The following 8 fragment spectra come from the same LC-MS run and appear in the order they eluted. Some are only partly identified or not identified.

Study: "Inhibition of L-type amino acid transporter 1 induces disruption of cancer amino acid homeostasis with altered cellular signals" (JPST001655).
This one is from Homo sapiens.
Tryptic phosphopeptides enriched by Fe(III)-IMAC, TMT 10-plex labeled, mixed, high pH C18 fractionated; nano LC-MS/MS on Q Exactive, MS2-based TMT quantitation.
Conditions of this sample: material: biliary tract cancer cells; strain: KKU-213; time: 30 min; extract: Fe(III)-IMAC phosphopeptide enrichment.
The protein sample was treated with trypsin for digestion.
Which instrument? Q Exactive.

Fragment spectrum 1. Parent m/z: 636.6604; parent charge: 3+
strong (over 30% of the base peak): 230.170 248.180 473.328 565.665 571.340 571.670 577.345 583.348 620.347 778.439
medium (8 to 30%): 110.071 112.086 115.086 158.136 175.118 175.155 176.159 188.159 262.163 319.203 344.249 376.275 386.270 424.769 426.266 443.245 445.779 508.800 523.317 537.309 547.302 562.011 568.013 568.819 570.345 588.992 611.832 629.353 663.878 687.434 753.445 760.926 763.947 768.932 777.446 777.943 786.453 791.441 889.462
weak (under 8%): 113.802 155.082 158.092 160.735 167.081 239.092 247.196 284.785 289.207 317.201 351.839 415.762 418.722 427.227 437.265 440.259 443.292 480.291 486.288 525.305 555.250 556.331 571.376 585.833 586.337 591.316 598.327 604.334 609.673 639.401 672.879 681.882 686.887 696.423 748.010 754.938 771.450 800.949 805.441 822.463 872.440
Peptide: (tmt)-RGPPPRS(ph)GGPS(ph)PK(tmt)
P(correct): 90%
Alternatives: none found
Modifications: a TMT 6/10/11-plex tag on the N-terminus, phosphorylation on S7, phosphorylation on S11 and a TMT 6/10/11-plex tag on K13
Mass error: +0.4 ppm
Precursor neutral mass: 1906.959 Da
Matched peaks: 230.17 [cleaved tag], 473.33 [y2], 376.28 [y1], 386.27 [b1], 112.09 [R-17 immonium], 753.45 [y6-98], 445.78 [b6^2], 426.27 [b2-17], 319.20 [b4^2], 537.31 [b9-98^2], 523.32 [b3-17], 262.16 [b3-17^2], 508.80 [b8-98^2], 480.29 [b7-98^2], 586.34 [b10-98^2 M+1], 639.40 [y4-98], 443.29 [b2], 585.83 [b10-98^2], 696.42 [y5-98], 437.27 [b6-17^2]

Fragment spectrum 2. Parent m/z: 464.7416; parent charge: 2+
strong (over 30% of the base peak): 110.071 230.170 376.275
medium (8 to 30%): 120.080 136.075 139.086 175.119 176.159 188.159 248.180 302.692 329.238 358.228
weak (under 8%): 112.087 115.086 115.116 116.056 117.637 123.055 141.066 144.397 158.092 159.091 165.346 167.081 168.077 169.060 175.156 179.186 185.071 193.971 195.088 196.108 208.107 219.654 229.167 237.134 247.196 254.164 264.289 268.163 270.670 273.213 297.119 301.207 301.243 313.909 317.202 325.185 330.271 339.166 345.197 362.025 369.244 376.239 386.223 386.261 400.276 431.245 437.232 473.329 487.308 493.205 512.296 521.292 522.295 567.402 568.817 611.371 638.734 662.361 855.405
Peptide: not identified
Precursor neutral mass: 927.469 Da

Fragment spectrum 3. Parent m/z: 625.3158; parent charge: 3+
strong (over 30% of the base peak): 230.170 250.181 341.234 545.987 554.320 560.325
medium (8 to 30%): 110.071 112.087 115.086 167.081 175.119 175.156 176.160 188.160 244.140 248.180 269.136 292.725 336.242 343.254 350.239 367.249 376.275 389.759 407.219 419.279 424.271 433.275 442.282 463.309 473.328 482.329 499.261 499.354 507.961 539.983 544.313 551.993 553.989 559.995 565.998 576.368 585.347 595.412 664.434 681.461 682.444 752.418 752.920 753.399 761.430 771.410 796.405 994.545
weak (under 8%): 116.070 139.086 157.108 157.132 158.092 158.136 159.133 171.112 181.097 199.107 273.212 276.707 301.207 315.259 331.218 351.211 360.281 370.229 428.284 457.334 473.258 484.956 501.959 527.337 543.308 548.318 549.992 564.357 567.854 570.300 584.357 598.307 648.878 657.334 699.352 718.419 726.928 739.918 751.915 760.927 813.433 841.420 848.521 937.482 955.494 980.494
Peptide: (tmt)-LRLS(ph)PSPTSQRS(ph)R
P(correct): 30%
Alternatives: (tmt)-LRLSPS(ph)PTSQRS(ph)R (15%)
The site of the modification is ambiguous.
Precursor neutral mass: 1872.926 Da
Matched peaks under the best match: 230.17 [cleaved tag], 341.23 [b4-98^2], 250.18 [b2^2], 175.12 [y1], 482.33 [b2-17], 112.09 [R-17 immonium], 244.14 [y2-98], 433.28 [b6-98^2], 595.41 [b3-17], 499.26 [y9-98^2], 681.46 [b4-98], 343.25 [b1], 499.35 [b2], 407.22 [y7-98^2], 389.76 [b5-98^2], 761.43 [b4-18], 813.43 [y7-98], 315.26 [a1], 158.09 [y1-17], 473.26 [b6-18^2], 841.42 [b12-18^2], 157.11 [y1-18], 570.30 [internal PTSQR]

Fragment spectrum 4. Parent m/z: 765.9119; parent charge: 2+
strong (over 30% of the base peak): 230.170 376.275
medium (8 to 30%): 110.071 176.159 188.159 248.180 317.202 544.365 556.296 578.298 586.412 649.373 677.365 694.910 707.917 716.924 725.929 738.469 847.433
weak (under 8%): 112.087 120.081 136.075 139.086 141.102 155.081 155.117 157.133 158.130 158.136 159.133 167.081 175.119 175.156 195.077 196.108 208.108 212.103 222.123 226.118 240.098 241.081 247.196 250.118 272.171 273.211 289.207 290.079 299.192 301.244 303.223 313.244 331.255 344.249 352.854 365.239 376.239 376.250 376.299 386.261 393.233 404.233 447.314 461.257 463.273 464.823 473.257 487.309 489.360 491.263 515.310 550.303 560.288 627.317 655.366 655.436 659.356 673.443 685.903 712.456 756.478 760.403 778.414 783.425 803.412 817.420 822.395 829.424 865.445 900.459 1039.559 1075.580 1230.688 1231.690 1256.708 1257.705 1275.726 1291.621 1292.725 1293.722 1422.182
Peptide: unknown
Precursor neutral mass: 1529.809 Da

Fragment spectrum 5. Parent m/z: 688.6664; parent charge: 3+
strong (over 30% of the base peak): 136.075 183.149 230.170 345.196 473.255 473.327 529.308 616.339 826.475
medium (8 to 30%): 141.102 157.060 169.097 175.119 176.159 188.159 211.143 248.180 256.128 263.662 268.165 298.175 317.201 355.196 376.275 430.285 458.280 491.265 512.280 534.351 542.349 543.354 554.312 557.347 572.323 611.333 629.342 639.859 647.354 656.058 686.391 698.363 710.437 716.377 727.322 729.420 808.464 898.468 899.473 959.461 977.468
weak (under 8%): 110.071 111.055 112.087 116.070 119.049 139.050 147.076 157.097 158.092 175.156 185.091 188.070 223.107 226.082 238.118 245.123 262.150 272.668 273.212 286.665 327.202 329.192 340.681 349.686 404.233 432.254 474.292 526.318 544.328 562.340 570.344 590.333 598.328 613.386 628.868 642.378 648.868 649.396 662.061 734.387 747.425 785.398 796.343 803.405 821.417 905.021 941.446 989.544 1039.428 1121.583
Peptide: (tmt)-SSSVGSSS(ph)SYPISPAVSR
P(correct): 30%
Alternatives: (tmt)-SSSVGSSSS(ph)YPISPAVSR (30%); (tmt)-SSSVGSS(ph)SSYPISPAVSR (25%); (tmt)-SSSVGS(ph)SSSYPISPAVSR (5%)
The site of the modification is ambiguous.
Precursor neutral mass: 2062.977 Da
Matched peaks under the best match: 230.17 [cleaved tag], 826.48 [y8], 136.08 [Y immonium], 616.34 [y6], 529.31 [y5], 473.26 [b3-18], 572.32 [b4-18], 175.12 [y1], 629.34 [b5-18], 256.13 [internal SPA], 729.42 [y7], 317.20 [b1], 298.18 [internal PIS], 512.28 [y5-17], 268.17 [internal PAV], 647.35 [b5], 808.46 [y8-18], 491.27 [b3], 355.20 [internal SPAV], 716.38 [b6-18], 977.47 [b9-98], 404.23 [b2], 734.39 [b6], 590.33 [b4], 262.15 [y2], 158.09 [y1-17], 598.33 [y6-18], 245.12 [y2-17], 238.12 [internal SPA-18], 989.54 [y9], 432.25 [y4], 803.41 [b7-18], 562.34 [a4], 112.09 [R-17 immonium], 821.42 [b7]

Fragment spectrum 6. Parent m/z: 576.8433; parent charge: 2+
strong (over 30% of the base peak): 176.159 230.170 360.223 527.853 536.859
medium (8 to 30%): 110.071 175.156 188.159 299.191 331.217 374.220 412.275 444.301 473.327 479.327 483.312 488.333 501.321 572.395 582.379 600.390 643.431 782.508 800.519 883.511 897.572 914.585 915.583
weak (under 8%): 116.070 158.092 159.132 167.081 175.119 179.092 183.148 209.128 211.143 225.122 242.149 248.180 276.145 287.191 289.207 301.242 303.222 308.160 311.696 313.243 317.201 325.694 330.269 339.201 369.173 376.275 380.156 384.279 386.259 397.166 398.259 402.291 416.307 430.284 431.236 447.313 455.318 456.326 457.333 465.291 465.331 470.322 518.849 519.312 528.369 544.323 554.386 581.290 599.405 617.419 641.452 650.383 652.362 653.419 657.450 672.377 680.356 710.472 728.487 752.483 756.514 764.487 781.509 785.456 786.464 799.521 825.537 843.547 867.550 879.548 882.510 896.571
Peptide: unassigned
Precursor neutral mass: 1151.672 Da

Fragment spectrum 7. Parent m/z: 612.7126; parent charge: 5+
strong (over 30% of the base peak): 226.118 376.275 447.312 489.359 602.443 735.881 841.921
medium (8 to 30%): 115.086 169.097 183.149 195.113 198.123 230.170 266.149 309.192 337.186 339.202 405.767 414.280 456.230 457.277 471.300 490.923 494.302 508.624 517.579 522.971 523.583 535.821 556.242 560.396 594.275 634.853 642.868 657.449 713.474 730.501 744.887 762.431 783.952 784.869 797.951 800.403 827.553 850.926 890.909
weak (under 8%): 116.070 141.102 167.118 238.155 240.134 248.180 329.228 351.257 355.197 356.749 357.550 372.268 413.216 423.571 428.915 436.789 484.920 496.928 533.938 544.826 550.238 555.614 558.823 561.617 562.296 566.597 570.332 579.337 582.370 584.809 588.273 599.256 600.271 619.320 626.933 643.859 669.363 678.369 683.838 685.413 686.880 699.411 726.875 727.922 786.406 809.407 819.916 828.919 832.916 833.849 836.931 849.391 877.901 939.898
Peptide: (tmt)-K(tmt)RES(ph)ESES(ph)DETPPAAPQLIK(tmt)
P(correct): 40%
Alternatives: (tmt)-K(tmt)RES(ph)ESESDET(ph)PPAAPQLIK(tmt) (30%); (tmt)-K(tmt)RES(ph)ES(ph)ESDETPPAAPQLIK(tmt) (25%)
The site of the modification is ambiguous.
Precursor neutral mass: 3058.527 Da
Matched peaks under the best match: 376.28 [y1], 489.36 [y2], 602.44 [y3], 230.17 [cleaved tag], 266.15 [internal PPA], 337.19 [internal PPAA], 713.47 [y4-17], 827.55 [y5], 414.28 [y5^2], 471.30 [b4-98^2], 730.50 [y4], 784.87 [b9-98^2], 339.20 [internal PQL], 556.24 [b9^3], 535.82 [b5-98^2], 405.77 [y5-17^2], 436.79 [b3^2], 240.13 [internal PAA], 849.39 [b10-98^2], 939.90 [b11-18^2], 619.32 [b6-18^2], 683.84 [b7-18^2], 643.86 [b7-98^2], 599.26 [b10^3], 579.34 [b6-98^2], 584.81 [b5^2], 372.27 [b2^2], 582.37 [y9^2], 562.30 [internal PPAAPQ]

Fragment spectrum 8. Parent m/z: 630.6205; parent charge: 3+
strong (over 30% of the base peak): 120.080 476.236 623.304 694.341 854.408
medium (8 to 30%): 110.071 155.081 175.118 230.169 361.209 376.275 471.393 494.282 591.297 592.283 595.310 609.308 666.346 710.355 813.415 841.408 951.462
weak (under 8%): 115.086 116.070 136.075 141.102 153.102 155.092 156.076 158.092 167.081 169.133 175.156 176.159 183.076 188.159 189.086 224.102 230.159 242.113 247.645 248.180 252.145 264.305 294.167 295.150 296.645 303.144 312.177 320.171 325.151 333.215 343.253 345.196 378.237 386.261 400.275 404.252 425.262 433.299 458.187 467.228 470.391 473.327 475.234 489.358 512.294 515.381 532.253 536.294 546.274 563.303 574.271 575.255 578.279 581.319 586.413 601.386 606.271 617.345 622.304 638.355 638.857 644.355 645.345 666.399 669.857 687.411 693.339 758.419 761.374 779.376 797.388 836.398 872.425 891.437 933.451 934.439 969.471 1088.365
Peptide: no peptide assigned
Precursor neutral mass: 1888.840 Da